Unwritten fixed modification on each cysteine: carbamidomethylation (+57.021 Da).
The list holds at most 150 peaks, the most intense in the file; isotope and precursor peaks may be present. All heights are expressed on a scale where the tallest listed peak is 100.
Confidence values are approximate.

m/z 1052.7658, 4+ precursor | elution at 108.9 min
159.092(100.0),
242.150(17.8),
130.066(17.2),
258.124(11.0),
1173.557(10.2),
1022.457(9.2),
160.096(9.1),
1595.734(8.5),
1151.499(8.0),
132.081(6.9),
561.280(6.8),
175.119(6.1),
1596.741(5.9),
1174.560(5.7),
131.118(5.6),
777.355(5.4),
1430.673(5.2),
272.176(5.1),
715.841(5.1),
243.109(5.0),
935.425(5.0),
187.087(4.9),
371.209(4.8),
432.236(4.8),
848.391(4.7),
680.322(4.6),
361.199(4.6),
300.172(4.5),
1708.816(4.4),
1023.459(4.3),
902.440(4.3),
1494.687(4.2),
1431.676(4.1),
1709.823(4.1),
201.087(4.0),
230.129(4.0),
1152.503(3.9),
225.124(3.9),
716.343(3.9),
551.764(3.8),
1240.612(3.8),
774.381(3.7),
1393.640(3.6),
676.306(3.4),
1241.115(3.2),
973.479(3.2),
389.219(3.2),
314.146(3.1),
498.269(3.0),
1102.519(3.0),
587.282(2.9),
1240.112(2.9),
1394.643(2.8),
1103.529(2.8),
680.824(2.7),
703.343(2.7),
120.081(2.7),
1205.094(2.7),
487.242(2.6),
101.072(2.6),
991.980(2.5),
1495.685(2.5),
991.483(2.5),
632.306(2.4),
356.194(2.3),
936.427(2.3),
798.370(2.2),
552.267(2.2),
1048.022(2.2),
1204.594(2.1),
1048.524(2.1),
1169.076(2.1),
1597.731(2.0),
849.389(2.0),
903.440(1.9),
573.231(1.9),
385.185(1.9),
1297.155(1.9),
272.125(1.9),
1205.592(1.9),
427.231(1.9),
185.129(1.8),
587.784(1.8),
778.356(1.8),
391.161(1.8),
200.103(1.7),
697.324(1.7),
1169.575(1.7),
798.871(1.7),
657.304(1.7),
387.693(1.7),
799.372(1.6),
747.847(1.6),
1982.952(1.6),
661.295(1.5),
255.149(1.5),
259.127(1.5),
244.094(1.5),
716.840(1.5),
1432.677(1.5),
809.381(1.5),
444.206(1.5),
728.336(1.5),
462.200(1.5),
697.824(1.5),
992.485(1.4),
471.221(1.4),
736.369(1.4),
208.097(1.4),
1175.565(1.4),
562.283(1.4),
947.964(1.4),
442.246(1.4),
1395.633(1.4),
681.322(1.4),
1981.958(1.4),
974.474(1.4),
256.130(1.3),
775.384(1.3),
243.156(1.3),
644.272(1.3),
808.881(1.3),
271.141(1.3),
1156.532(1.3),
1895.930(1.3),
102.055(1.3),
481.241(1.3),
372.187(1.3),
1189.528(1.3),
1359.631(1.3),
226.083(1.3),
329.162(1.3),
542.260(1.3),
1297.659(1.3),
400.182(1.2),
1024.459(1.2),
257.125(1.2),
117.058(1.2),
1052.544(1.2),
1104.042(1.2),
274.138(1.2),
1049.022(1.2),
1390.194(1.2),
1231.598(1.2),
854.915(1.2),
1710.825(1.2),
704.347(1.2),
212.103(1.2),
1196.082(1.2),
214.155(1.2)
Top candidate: LQFGGEAAQAEAWAWLAANQLSSVITTK[+114.0429]ESSATDEAWR 99%
Mods: a diglycine remnant of ubiquitin on K28
Chemical formula: C185H279N51O62
Error: +2.2 ppm
Share of listed intensity explained: 81%
From protein: Nuclear pore complex protein Nup160 (NUP160, Q12769)
Residues: 1253-1290
Species: Homo sapiens
Precursor neutral mass: 4207.034 Da
Order not shown by the fragments: L1-Q2, G4-E6, W15-L16, N19-Q20, S23-V24
Assigned peaks:
- Q immonium, 101.072
- E immonium, 102.055
- F immonium, 120.081
- W immonium, 159.092
- W immonium isotope, 160.096
- y1, 175.119
- int. LA, 185.129
- int. AQ, 200.103
- int. EA, 201.087
- a2, 214.155
- b2-NH3, 225.124
- int. GGE-H2O, 226.083
- int. AW-CO, 230.129
- b2, 242.150
- int. NQ, 243.109
- b2 isotope, 243.156
- int. GGE, 244.094
- int. SSV-H2O, 256.130
- int. AAN, 257.125
- int. AW, 258.124
- int. AW isotope, 259.127
- int. AAQ, 271.141
- int. EAA, 272.125
- int. WL-CO, 272.176
- int. SSV, 274.138
- int. WL, 300.172
- int. ANQ, 314.146
- int. AWA, 329.162
- int. NQL, 356.194
- y2, 361.199
- b3-H2O, 371.209
- int. K[+114.0429]E, 372.187
- int. AANQ, 385.185
- b3, 389.219
- int. FGGE, 391.161
- int. EAAQ, 400.182
- int. ANQL, 427.231
- y3, 432.236
- int. AWLA, 442.246
- int. WAW, 444.206
- y4, 561.280
- y4 isotope, 562.283
- b6, 632.306
- y5, 676.306
- y11²⁺, 697.324
- y11²⁺ isotope, 697.824
- b7, 703.343
- b7 isotope, 704.347
- y12²⁺, 747.847
- b8, 774.381
- b8 isotope, 775.384
- y6, 777.355
- y6 isotope, 778.356
- y13²⁺, 798.370
- y13²⁺ isotope, 798.871
- y13²⁺ 2nd isotope, 799.372
- y7, 848.391
- y7 isotope, 849.389
- y14²⁺, 854.915
- b9, 902.440
- b9 isotope, 903.440
- y8, 935.425
- y8 isotope, 936.427
- y16²⁺, 947.964
- b10, 973.479
- b10 isotope, 974.474
- y17²⁺, 991.483
- y17²⁺ isotope, 991.980
- y36⁴⁺, 992.485
- y9, 1022.457
- y9 isotope, 1023.459
- y9 2nd isotope, 1024.459
- y18²⁺, 1048.022
- y18²⁺ isotope, 1048.524
- y18²⁺ 2nd isotope, 1049.022
- b11, 1102.519
- b11 isotope, 1103.529
- y10, 1151.499
- y10 isotope, 1152.503
- b12-NH3, 1156.532
- y20²⁺, 1169.076
- y20²⁺ isotope, 1169.575
- b12, 1173.557
- b12 isotope, 1174.560
- b12 2nd isotope, 1175.565
- y21-NH3²⁺, 1196.082
- y21²⁺, 1204.594
- y21²⁺ isotope, 1205.094
- y21²⁺ 2nd isotope, 1205.592
- y22-NH3²⁺, 1231.598
- y22²⁺, 1240.112
- y22²⁺ isotope, 1240.612
- y22²⁺ 2nd isotope, 1241.115
- b13, 1359.631
- y11, 1393.640
- y11 isotope, 1394.643
- b14, 1430.673
- b14 isotope, 1431.676
- b14 2nd isotope, 1432.677
- y12, 1494.687
- y12 isotope, 1495.685
- y13, 1595.734
- y13 isotope, 1596.741
- y13 2nd isotope, 1597.731
- y14, 1708.816
- y14 isotope, 1709.823
- y14 2nd isotope, 1710.825
- y17, 1981.958
- y17 isotope, 1982.952

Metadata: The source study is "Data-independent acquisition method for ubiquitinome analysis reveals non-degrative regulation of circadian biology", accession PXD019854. The sample was obtained from Homo sapiens. Sample details: strain: U2OS; material: cells; treatment: MG132 (proteasome inhibitor); dose: 10 µM; time: 4 h; medium: DMEM with 10% fetal bovine serum; extract: diGly (K-ε-GG) antibody enrichment; fraction: pool P1. Proteins were subjected to digestion with trypsin. MS2 spectra: HCD, acquired on Q Exactive.